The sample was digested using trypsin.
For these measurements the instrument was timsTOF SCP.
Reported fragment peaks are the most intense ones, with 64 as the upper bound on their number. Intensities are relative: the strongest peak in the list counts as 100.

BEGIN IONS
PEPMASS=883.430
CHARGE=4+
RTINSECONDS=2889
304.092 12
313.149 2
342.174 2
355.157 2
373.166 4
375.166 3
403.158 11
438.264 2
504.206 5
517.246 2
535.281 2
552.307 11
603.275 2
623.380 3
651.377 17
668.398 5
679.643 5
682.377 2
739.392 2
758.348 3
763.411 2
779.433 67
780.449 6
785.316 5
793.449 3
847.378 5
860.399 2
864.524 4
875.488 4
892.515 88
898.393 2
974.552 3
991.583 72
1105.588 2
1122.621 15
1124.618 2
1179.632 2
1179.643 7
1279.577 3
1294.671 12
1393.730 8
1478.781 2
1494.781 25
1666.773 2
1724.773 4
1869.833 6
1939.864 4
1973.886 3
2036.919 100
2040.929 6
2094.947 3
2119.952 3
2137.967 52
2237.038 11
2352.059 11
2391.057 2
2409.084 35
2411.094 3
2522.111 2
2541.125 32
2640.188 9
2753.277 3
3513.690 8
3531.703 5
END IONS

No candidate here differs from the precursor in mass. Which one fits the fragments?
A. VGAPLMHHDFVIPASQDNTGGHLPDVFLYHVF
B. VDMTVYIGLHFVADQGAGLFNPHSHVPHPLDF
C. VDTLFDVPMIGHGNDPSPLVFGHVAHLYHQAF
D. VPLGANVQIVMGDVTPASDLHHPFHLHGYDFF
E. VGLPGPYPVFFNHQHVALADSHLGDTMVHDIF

D - VPLGANVQIVMGDVTPASDLHHPFHLHGYDFF. Matches among the b and y ions: 1 for A, 0 for B, 0 for C, 24 for D and 1 for E.

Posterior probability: 98%
Explained peaks: y17+ 2036.92; b9+ 892.52; b10+ 991.58; b8+ 779.43; y18+ 2137.97; y21+ 2409.08; b15+ 1494.78; b7+ 651.38; b11+ 1122.62; internal MGD 304.09; b13+ 1294.67; y20+ 2352.06; y19+ 2237.04; b6+ 552.31; internal VMGD 403.16; b14+ 1393.73; b12+ 1179.64; y22+++ 847.38; y17+++ 679.64; y6+ 785.32; internal GDVT 373.17; b9-NH3+ 875.49; y16+ 1939.86; a9+ 864.52; y18-H2O+ 2119.95; a7+ 623.38; b10-NH3+ 974.55; y10+ 1279.58; y22-H2O+ 2522.11; b5+ 438.26; y21-H2O+ 2391.06; internal NVQ 342.17; y13+ 1666.77; b11-NH3+ 1105.59; y7+ 898.39; b6-NH3+ 535.28; y2+ 313.15